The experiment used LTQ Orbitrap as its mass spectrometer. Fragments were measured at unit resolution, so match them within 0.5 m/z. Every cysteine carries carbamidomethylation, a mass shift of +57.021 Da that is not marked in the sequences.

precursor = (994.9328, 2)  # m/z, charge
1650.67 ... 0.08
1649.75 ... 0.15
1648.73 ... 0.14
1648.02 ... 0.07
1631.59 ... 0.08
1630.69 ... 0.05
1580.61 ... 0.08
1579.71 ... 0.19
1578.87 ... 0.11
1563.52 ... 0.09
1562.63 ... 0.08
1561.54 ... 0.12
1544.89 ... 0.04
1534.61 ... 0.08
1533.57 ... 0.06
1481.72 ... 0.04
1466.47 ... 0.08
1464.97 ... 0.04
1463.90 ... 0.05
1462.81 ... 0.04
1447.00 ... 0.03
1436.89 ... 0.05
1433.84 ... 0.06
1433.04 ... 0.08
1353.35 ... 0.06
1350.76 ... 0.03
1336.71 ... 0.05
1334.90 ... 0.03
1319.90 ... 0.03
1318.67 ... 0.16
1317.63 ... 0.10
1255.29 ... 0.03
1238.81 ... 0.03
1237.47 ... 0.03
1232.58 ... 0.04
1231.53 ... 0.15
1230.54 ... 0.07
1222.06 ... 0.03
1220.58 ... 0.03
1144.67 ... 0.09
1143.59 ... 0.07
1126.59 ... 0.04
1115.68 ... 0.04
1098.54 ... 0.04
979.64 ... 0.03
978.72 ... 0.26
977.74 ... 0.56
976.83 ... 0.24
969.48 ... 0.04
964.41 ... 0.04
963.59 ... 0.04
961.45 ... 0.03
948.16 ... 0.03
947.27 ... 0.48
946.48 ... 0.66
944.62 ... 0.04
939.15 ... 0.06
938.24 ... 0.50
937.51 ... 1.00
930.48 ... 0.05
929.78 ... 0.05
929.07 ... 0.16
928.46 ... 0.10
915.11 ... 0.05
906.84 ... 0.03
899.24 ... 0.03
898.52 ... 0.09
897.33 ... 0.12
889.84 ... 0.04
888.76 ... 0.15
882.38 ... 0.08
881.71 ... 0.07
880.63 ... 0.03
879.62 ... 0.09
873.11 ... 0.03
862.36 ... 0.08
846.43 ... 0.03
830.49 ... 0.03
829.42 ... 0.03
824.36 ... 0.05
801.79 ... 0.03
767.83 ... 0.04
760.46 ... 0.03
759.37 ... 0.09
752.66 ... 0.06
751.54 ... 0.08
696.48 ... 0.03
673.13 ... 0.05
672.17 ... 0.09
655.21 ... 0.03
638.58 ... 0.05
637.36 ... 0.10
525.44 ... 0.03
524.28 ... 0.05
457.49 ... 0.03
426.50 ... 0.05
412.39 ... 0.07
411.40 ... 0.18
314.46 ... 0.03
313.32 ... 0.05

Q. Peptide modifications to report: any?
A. The answer is yes: phosphorylation on S9 and phosphorylation on S15.

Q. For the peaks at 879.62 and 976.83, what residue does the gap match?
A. Difference 97.21, in line with proline (P) (residue mass 97.05).

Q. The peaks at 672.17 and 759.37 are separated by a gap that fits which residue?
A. The two peaks differ by 87.20; this matches serine (S), residue mass 87.03.

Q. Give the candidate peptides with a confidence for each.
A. LNIDTDSSS[+79.9663]PQNIIS[+79.9663]PK
Certainty: 0.98

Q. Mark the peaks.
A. 411.40 (y3), 412.39 (y3 13C), 426.50 (y4-H3PO4), 524.28 (y4), 637.36 (y5), 672.17 (b6), 673.13 (b6 13C), 751.54 (y6), 759.37 (b7), 760.46 (b7 13C), 829.42 (b8-NH3), 846.43 (b8), 879.62 (y7), 880.63 (y7 13C), 938.24 (y16++), 976.83 (y8), 1126.59 (y9-NH3), 1143.59 (y9), 1220.58 (b11-H2O), 1230.54 (y10), 1317.63 (y11), 1578.87 (b14), 1630.69 (y14-H2O), 1648.02 (b15-H3PO4), 1648.73 (y14), 1649.75 (y14 13C)